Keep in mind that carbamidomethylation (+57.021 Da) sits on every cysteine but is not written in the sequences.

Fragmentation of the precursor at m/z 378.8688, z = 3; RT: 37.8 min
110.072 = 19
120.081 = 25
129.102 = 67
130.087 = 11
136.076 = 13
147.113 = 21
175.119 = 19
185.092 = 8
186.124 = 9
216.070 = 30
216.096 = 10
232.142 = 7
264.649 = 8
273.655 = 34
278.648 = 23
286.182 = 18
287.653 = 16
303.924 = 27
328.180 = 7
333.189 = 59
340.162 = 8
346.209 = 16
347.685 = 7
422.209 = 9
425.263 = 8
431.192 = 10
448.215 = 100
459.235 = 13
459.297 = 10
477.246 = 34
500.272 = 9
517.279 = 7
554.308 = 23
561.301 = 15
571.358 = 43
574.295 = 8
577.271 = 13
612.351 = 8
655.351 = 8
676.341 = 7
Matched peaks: y4 (448.215) | b3 (333.189) | b5 (477.246) | immonium F (120.081) | b6-H2O^2+ (278.648) | y1 (175.119) | b6^2+ (287.653) | y5 (561.301) | b5-H2O (459.235) | y4-NH3 (431.192) | y4-NH3^2+ (216.096) | KG internal (186.124) | SP internal (185.092) | b6 (574.295) | y2 (232.142)
Assignment: FKGGSPLN[Deamidated]TGR (prob. 98%)
PTMs: deamidation on N8
Precursor error: +1.5 ppm
Intensity explained: 45%
Bond coverage: 6 of 10
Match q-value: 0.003
Measured neutral mass: 1133.585 Da
Order not fixed by the main ion series: F1-G3, G4-S5, N8-T9

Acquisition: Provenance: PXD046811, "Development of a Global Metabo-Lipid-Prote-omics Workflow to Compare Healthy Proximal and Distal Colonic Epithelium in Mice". This sample is of Mus musculus origin. Sample conditions: genotype: wild type; health: healthy. Protease: trypsin. Data were collected with HCD fragmentation on Q Exactive HF-X.